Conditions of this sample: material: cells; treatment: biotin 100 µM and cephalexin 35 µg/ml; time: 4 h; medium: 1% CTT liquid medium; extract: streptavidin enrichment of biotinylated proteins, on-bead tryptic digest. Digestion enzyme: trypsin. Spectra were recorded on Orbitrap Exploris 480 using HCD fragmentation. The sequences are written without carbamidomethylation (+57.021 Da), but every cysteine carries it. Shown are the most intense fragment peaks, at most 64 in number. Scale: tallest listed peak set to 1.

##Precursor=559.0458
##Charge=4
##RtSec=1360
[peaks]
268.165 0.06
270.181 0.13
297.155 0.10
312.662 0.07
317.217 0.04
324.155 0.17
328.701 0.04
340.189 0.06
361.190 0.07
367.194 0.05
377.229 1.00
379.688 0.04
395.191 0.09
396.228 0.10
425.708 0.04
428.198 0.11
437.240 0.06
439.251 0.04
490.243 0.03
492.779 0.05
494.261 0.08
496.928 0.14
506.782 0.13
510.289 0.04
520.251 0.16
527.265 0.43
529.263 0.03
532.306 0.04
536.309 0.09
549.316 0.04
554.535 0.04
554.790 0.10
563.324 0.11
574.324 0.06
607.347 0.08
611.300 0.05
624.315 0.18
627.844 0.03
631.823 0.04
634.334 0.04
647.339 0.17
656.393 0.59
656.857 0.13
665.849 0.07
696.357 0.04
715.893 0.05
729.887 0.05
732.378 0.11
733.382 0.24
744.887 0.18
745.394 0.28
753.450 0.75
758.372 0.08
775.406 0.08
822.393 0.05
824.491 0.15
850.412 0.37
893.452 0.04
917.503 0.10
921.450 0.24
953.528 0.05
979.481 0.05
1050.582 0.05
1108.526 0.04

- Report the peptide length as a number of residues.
  Residues: 19.

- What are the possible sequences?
  #1 FRDTPKPGILEGFQDEQKK (prob. 0.99)

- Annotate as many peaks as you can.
  379.688 y6-NH3(2+) | 490.243 y8(2+) | 496.928 y13(3+) | 506.782 b9(2+) | 510.289 internal PGILE | 520.251 b4 | 532.306 y4 | 554.535 p-H2O(4+) | 554.790 p-NH3(4+) | 563.324 b10(2+) | 611.300 y10(2+) | 627.844 b11(2+) | 647.339 y5 | 696.357 y12(2+) | 729.887 b13(2+) | 744.887 y13(2+) | 745.394 b6 | 758.372 y6-NH3 | 775.406 y6 | 979.481 y8 | 1108.526 y9
Apparently also in the isolation window: VPAQMPPEAPPELVAK [z=3] - 268.165 b3 | 317.217 y3 | 527.265 b5 | 624.315 b6 | 656.393 y6 | 753.450 y7 | 824.491 y8 | 850.412 b8 | 921.450 b9 | 953.528 y9 | 1050.582 y10